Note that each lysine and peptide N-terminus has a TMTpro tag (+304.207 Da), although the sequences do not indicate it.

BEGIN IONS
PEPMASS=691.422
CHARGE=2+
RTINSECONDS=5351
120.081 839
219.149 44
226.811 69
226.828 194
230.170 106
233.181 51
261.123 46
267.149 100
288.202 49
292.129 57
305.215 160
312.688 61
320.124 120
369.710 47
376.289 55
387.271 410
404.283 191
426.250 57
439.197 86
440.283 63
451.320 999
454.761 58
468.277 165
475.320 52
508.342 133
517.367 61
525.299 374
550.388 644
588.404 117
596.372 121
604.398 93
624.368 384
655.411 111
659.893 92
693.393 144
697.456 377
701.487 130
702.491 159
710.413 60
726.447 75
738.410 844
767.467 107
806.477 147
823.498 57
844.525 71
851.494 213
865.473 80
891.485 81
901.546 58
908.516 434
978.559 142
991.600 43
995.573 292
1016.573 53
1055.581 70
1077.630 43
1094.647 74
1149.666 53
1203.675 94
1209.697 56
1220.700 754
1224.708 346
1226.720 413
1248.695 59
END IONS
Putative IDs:
  VLSYLDVLR - 90%
Molecular formula: C58[13C]7H109N13[15N]2O17; Theoretical neutral mass: 1380.8301 Da
Peak labels: {"288.202": "y2", "305.215": "tag ion", "376.289": "a1", "387.271": "y3", "404.283": "b1", "517.367": "b2", "604.398": "b3", "767.467": "b4", "865.473": "y7", "978.559": "y8", "995.573": "b6", "1094.647": "b7"}

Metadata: Protein cleavage by trypsin. Which instrument? Orbitrap Fusion Lumos.